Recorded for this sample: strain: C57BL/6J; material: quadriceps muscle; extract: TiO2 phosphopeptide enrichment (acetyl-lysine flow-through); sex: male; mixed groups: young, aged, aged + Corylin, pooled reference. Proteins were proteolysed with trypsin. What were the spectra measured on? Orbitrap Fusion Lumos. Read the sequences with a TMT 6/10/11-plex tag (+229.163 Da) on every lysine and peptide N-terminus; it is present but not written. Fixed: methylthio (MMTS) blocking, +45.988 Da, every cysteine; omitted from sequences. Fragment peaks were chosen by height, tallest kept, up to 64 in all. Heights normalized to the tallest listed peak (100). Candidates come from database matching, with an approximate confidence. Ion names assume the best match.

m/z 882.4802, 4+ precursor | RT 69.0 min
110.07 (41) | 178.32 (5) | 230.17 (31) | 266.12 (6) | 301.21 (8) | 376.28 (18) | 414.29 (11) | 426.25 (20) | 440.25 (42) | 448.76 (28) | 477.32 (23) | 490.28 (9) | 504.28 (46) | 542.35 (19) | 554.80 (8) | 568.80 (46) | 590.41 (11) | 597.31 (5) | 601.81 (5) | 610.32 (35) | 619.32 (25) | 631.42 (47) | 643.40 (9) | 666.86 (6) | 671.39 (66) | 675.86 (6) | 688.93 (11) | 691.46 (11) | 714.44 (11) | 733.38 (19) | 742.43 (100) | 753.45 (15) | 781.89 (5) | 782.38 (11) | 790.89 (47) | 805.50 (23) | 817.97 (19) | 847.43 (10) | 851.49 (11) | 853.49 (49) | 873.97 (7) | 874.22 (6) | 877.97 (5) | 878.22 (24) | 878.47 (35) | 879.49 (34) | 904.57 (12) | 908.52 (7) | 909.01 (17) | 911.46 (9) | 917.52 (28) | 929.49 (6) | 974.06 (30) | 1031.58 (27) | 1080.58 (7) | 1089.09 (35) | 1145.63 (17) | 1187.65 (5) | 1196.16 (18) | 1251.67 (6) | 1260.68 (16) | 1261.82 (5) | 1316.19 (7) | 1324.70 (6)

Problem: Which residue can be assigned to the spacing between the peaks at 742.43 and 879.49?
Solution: A residue mass of 137.06, that of histidine (H), matches the observed gap of 137.06.

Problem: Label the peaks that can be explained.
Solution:
376.28	y1
477.32	y2
590.41	y3
691.46	y4
805.50	y5
904.57	y6
1261.82	y7
631.42	y7^2
688.93	y8^2
753.45	y9^2
817.97	y10^2
853.49	y11^2
917.52	y12^2
974.06	y13^2
1031.58	y14^2
1089.09	y15^2
1145.63	y16^2
1196.16	y17^2
1260.68	y18^2
1324.70	y19^2
301.21	b1
414.29	b2
542.35	b3
671.39	b4
742.43	b5
879.49	b6
440.25	b6^2
504.28	b7^2
568.80	b8^2
619.32	b9^2
675.86	b10^2
733.38	b11^2
790.89	b12^2
847.43	b13^2
911.46	b14^2
908.52	y12-H2O^2
909.01	y12-NH3^2
1080.58	y15-NH3^2
1187.65	y17-NH3^2
1251.67	y18-H2O^2
1316.19	y19-NH3^2
610.32	b9-H2O^2
666.86	b10-H2O^2
781.89	b12-H2O^2
782.38	b12-NH3^2
643.40	a4
714.44	a5
851.49	a6
877.97	p-H2O^4
878.22	p-NH3^4
266.12	int HQ
110.07	immonium H
230.17	intact tag
878.47	p-NH3^4 iso1

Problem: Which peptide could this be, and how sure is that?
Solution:
- ALQEAHQQ(deam)TLDDLQAEEDKVNTLTK [0.98]

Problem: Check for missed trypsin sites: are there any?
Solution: n = 1; after K19.

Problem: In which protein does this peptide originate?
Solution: Myosin-2 (Myh2, G3UW82), residues 1005 to 1029; the same sequence is also encoded elsewhere (other genes: 3).

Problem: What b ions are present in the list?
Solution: b1, b2, b3, b4, b5, b6, b7, b8, b9, b10, b11, b12, b13 and b14.